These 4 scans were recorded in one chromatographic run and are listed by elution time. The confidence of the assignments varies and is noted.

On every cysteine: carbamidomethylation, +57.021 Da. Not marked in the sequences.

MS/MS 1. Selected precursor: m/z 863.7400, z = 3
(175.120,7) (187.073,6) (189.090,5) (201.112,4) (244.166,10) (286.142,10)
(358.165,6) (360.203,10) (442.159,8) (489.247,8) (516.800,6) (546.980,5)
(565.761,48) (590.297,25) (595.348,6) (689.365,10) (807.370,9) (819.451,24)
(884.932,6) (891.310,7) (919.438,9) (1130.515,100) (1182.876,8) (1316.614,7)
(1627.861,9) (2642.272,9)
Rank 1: EGVILTN[Deamidated]ESAASTGQPDNDVTEGQR
Certainty: possible, 55%
Runners-up: EGVILTNESAASTGQ[Deamidated]PDNDVTEGQR [unlikely, 30%]
The site of the modification is ambiguous.
Matched peaks, taking the likeliest candidate:
175.12,y1
360.20,y3
489.25,y4
590.30,y5
689.37,y6
1130.52,y10
565.76,y10++
187.07,b2
286.14,b3
595.35,b6-H2O
189.09,internal ST
442.16,internal PDND

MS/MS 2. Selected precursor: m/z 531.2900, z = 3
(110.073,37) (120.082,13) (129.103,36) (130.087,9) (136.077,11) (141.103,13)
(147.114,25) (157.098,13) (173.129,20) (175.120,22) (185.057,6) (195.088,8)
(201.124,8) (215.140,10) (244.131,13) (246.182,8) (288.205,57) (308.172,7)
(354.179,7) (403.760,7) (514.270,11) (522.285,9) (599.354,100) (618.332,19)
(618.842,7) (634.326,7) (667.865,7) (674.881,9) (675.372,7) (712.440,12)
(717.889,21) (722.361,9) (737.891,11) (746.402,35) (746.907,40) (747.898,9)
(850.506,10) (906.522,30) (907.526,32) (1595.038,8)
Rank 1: VGSLDN[Deamidated]VGHLPAGGAVK
Certainty: confident, 99%
Runners-up: none found
Elemental formula: C69H114N20O23
Error: +7.3 ppm
Intensity explained: 55%
Cleavages seen: 8 of 16
Matched peaks:
147.11,y1
246.18,y2
599.35,y7
712.44,y8
906.52,y10
618.33,y13++
157.10,b2
244.13,b3
130.09,y1-NH3
737.89,y16-H2O++
129.10,a2
173.13,internal SL-CO
195.09,internal GH
201.12,internal SL
308.17,internal GHL
354.18,internal PAGGA
110.07,Imm-H
907.53,y10 isotope

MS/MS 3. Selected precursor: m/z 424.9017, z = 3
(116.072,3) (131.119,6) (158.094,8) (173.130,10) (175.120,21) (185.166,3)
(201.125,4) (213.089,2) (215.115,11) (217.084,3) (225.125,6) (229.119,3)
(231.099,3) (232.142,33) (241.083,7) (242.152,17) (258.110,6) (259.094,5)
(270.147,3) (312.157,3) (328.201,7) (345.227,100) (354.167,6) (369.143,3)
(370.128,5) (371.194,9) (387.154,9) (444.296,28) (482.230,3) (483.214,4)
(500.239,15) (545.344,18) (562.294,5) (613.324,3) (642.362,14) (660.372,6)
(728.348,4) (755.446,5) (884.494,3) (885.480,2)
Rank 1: IQEELDTVIGR
Certainty: confident, 99%
Runners-up: none found
Elemental formula: C54H93N15O20
Error: +8.7 ppm
Intensity explained: 93%
Cleavages seen: 9 of 10
Matched peaks:
175.12,y1
232.14,y2
345.23,y3
444.30,y4
545.34,y5
660.37,y6
242.15,b2
371.19,b3
500.24,b4
613.32,b5
728.35,b6
158.09,y1-NH3
215.12,y2-NH3
328.20,y3-NH3
642.36,y6-H2O
755.45,y7-H2O
884.49,y8-H2O
885.48,y8-NH3
225.13,b2-NH3
354.17,b3-NH3
482.23,b4-H2O
483.21,b4-NH3
173.13,internal TV-CO
201.13,internal TV
217.08,internal DT
229.12,internal LD
231.10,internal EE-CO
241.08,internal EE-H2O
258.11,internal QE
259.09,internal EE
369.14,internal QEE-H2O
387.15,internal QEE

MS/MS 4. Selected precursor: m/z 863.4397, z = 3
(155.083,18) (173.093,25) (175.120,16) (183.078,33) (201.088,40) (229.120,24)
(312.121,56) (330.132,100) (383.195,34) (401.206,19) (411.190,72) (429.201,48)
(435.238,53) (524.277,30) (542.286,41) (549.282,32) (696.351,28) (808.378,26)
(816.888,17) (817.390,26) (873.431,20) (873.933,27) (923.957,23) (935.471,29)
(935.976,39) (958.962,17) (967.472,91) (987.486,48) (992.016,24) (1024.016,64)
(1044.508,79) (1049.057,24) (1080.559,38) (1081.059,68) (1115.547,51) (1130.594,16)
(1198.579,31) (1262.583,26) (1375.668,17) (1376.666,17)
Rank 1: EAEVLISTLQELM[Oxidation]AGPGHFNPYR
Certainty: confident, 99%
Runners-up: none found
Elemental formula: C115H178N30O36S
Error: +9.0 ppm
Intensity explained: 95%
Cleavages seen: 17 of 22
Matched peaks:
175.12,y1
435.24,y3
549.28,y4
696.35,y5
987.49,y8
1044.51,y9
1115.55,y10
1262.58,y11
1375.67,y12
816.89,y14++
873.43,y15++
923.96,y16++
967.47,y17++
1024.02,y18++
1080.56,y19++
201.09,b2
330.13,b3
429.20,b4
542.29,b5
1198.58,y11-CH4SO
808.38,y14-NH3++
935.47,y17-CH4SO++
958.96,y17-NH3++
992.02,y18-CH4SO++
183.08,b2-H2O
312.12,b3-H2O
411.19,b4-H2O
524.28,b5-H2O
173.09,a2
401.21,a4
155.08,internal GP
229.12,internal EV
817.39,y14++ isotope
873.93,y15++ isotope
935.98,y17-CH4SO++ isotope
1081.06,y19++ isotope
1376.67,y12 isotope

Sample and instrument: The sample under study is from Homo sapiens. The proteins were cleaved with trypsin. Fragmentation = HCD.